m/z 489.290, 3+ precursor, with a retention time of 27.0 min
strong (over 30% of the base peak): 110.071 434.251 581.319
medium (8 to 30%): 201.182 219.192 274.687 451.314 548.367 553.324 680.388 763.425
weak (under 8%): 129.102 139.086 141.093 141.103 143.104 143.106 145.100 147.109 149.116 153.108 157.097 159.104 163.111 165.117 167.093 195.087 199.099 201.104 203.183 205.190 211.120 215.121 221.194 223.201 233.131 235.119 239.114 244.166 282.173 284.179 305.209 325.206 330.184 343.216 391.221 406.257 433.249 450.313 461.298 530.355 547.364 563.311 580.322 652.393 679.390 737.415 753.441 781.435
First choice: (+304.21)-EFVTHPK(+304.21)
Estimated confidence: confident
Next best: -
Modifications: an iTRAQ 8-plex tag on the N-terminus and an iTRAQ 8-plex tag on K7 | Formula: C54[13C]14H108N16[15N]2O17 | Calculated mass: 1464.8550 Da | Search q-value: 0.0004 | Observed mass: 1464.848 Da
Explained peaks:
imm. H: 110.071
HP internal: 235.119
TH internal: 239.114
y2^2: 274.687
tag ion: 305.209
y3^2: 343.216
a1: 406.257
b1: 434.251
y1: 451.314
y2-18: 530.355
y2: 548.367
a2: 553.324
b2-18: 563.311
b2: 581.319
a3: 652.393
b3: 680.388
a4: 753.441
b4-18: 763.425
b4: 781.435

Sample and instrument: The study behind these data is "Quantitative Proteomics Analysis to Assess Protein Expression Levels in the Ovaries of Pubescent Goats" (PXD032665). The origin of the sample is Capra hircus. Protease for the digest: trypsin. Instrument used: Q Exactive HF.